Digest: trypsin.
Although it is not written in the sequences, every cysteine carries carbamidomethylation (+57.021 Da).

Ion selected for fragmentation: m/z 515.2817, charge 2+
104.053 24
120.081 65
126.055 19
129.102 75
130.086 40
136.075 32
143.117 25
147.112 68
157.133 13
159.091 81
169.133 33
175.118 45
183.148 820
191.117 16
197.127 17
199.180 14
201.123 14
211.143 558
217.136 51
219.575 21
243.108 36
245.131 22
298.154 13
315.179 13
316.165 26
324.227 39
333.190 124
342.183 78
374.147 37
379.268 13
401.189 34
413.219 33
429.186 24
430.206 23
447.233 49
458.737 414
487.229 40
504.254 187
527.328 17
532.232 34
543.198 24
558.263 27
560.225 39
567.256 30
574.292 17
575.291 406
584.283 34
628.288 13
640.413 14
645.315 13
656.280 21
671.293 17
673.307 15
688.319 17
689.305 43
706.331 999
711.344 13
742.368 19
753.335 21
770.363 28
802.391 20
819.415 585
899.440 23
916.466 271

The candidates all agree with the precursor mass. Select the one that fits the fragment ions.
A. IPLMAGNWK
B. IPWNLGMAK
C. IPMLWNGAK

Option: A; peptide: IPLMAGNWK. Totals of matched b and y ions: 11 for A, 5 for B and 7 for C.

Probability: 99%
Peak identities: immonium M at 104.053; y1-H2O at 129.102; y1-NH3 at 130.086; y1 at 147.112; immonium W at 159.091; a2 at 183.148; b2 at 211.143; internal LM-CO at 217.136; internal AGN at 243.108; internal LM at 245.131; y2-H2O at 315.179; y2-NH3 at 316.165; b3 at 324.227; y2 at 333.190; internal PLM at 342.183; internal MAGN at 374.147; internal PLMA at 413.219; internal AGNW at 429.186; y3-NH3 at 430.206; y3 at 447.233; y8++ at 458.737; y4-NH3 at 487.229; y4 at 504.254; y5-NH3 at 558.263; y5 at 575.291; internal PLMAGN at 584.283; y6-NH3 at 689.305; y6 at 706.331; y7-NH3 at 802.391; y7 at 819.415; y8-NH3 at 899.440; y8 at 916.466